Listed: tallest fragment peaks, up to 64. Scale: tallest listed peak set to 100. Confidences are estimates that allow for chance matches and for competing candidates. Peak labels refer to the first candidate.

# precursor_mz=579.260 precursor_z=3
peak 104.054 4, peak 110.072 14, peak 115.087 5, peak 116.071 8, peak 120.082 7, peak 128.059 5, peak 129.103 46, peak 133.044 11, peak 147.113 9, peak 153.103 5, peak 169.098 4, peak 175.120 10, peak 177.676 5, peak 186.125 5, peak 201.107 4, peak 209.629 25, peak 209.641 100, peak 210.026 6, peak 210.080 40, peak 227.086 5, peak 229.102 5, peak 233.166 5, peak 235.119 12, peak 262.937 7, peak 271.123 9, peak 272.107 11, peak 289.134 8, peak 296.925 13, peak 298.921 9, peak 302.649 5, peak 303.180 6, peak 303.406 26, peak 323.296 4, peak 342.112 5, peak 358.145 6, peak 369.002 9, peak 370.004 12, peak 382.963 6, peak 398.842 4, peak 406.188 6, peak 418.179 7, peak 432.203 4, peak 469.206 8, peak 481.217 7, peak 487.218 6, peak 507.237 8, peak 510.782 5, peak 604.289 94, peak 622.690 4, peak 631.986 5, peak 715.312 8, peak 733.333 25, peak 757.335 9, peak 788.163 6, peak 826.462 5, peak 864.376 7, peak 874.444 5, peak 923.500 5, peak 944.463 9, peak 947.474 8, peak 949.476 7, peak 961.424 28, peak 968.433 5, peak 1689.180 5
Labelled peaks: 175.120: y1 +R | 406.188: y3 +C(+57.02)A | 507.237: y4 +T | 604.289: y5 +P | 302.649: y5(2+) | 733.333: y6 +E | 864.376: y7 +M | 961.424: y8 +P | 481.217: y8(2+) | 289.134: b2 +C(+57.02)K | 418.179: b3 +E | 271.123: b2-H2O | 272.107: b2-NH3 | 757.335: b7-H2O | 133.044: a1 | 358.145: internal-PME | 104.054: imm(M)
Candidate peptides:
1) C(+57.02)KEGGKDPMEPTC(+57.02)AR (0.99)
Modifications: carbamidomethylation on C1 and carbamidomethylation on C13 | Molecular formula: C68H114N22O25S3 | Theoretical neutral mass: 1734.7488 Da | Explained intensity: 33% | Bond coverage: 9 of 14 | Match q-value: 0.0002 | Protein match: Cellular repressor of E1A-stimulated genes CREG (CREG, O76804) | Neutral mass: 1734.758 Da

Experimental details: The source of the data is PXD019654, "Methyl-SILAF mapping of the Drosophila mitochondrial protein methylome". Species: Drosophila melanogaster. Proteins were digested with trypsin. Precursor fragmentation: HCD.